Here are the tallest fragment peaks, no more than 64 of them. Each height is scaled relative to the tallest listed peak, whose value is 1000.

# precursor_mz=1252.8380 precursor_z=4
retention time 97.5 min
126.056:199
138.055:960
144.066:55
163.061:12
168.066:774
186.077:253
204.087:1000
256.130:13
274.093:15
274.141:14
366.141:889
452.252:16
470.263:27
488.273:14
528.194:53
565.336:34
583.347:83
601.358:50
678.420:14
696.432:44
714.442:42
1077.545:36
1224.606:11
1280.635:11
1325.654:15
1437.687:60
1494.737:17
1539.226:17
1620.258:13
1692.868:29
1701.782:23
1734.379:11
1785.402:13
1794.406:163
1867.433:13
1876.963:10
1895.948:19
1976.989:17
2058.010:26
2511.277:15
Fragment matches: nothing assigned
Putative peptide: not identified
Observed mass: 5007.323 Da

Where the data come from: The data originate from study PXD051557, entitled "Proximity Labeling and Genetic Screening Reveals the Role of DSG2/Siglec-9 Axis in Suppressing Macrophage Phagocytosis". Species of origin: Homo sapiens. Recorded for this sample: strain: A375 melanoma cell line; material: cells; extract: streptavidin enrichment of biotinylated proteins. The proteins had been digested by trypsin. Recorded with HCD fragmentation (instrument: Q Exactive).